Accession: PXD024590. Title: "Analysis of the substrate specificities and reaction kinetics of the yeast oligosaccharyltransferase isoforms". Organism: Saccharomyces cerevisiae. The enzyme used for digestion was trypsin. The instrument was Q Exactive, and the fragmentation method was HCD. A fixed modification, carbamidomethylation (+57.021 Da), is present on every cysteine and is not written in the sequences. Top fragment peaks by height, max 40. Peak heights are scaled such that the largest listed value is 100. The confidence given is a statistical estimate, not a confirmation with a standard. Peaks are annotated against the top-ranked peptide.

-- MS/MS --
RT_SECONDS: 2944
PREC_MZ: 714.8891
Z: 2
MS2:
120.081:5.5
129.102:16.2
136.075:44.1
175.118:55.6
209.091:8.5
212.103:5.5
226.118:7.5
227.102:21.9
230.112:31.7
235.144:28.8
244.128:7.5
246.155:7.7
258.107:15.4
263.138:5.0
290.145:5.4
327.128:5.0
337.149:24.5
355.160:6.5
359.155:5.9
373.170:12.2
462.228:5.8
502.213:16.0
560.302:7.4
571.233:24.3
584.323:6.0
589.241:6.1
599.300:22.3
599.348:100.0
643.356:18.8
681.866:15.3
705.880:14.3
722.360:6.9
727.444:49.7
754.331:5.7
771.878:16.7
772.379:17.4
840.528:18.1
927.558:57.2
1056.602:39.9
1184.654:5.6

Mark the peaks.
* 175.118 = y(1)+
* 212.103 = int(TQ-H2O)
* 227.102 = b(2)-H2O+
* 230.112 = int(TQ)
* 258.107 = int(QE)
* 290.145 = y(2)+
* 355.160 = b(3)-H2O+
* 359.155 = int(TQE)
* 373.170 = b(3)+
* 502.213 = b(4)+
* 571.233 = b(5)-H2O+
* 584.323 = y(10)-NH3++
* 589.241 = b(5)+
* 599.348 = y(5)+
* 643.356 = y(11)++
* 705.880 = precursor-H2O++
* 727.444 = y(6)+
* 840.528 = y(7)+
* 927.558 = y(8)+
* 1056.602 = y(9)+
* 1184.654 = y(10)+

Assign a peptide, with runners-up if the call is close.
(+42.01)-TTQESIKPLVDR
Confidence: secure
Alternatives: n/a

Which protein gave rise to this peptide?
Ubiquitin carboxyl-terminal hydrolase 10 (UBP10, P53874), residues 2 to 13.